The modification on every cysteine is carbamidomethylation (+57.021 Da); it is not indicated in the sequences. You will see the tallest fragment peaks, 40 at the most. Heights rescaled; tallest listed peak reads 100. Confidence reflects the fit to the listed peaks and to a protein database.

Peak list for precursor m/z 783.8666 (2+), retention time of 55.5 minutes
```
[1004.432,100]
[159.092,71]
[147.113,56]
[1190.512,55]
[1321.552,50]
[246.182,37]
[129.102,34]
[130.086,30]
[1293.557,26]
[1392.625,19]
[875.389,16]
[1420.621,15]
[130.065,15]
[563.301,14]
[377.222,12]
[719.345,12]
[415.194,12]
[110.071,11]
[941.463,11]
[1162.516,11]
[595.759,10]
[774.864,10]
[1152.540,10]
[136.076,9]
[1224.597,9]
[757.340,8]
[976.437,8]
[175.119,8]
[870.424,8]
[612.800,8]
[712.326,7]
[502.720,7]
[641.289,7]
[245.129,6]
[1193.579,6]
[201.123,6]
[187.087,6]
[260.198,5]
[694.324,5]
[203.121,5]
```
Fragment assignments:
147.11: y1 +K
246.18: y2 +V
377.22: y3 +M
563.30: y4 +W
1152.54: y9
719.35: y11++ +ER
415.19: b3 +EER
641.29: b5 +PE
712.33: b6 +A
875.39: b7 +Y
1004.43: b8 +E
502.72: b8++
1190.51: b9 +W
595.76: b9++
1321.55: b10 +M
1420.62: b11 +V
129.10: y1-H2O
130.09: y1-NH3
976.44: a8
1162.52: a9
1293.56: a10
1392.63: a11
774.86: parent-H2O++
136.08: imm Y
159.09: imm W
Best candidate: EERPEAYEWMVK (prob. 99%)
Mods: none; Molecular formula: C70H103N17O22S; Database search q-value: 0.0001; Precursor neutral mass: 1565.719 Da

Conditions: The sample was digested using trypsin. How were the spectra acquired? On Orbitrap Exploris 480, using HCD.